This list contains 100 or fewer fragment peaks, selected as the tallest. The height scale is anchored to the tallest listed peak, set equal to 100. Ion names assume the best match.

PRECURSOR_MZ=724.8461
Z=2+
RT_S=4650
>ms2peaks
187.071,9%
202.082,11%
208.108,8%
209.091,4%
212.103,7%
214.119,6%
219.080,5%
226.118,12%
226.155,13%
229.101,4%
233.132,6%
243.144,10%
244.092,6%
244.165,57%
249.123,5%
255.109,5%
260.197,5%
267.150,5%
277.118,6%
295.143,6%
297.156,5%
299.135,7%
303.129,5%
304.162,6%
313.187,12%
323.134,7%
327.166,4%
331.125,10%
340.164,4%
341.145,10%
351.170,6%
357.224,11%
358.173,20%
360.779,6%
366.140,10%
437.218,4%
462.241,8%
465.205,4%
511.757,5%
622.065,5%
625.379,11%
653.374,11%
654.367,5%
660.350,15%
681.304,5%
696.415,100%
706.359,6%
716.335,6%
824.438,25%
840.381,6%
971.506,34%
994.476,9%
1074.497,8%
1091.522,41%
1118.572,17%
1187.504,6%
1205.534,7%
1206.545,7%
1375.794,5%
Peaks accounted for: y2+ +PK 244.165, y4+ +SM 462.241, y10+ 994.476, y11+ +P 1091.522, y12+ +D 1206.545, b2+ +KN 243.144, b3+ +D 358.173, b11+ 1074.497, b12+ +M 1205.534, y2-H2O+ 226.155, b2-NH3+ 226.118, b3-H2O+ 340.164, b3-NH3+ 341.145, b4-H2O+ 437.218, b12-H2O+ 1187.504, parent-NH3++ 716.335, internal-GGS 202.082, internal-PGG 212.103, internal-PGGS 299.135
ID: KNDPGGSLSMSMPK 90%
Modifications: none; Molecular formula: C59H101N17O21S2; Monoisotopic mass: 1447.6799 Da; Explained intensity: 38%; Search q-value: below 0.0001; Source protein: N-acetylmuramoyl-L-alanine amidase (CT1225, Q8KD30); Location: 235-248; Protein's organism: Chlorobaculum tepidum

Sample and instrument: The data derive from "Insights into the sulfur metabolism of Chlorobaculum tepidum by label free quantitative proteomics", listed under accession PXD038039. The sample derives from Chlorobaculum tepidum TLS. The digesting enzyme was trypsin. Tandem mass spectra were obtained by HCD.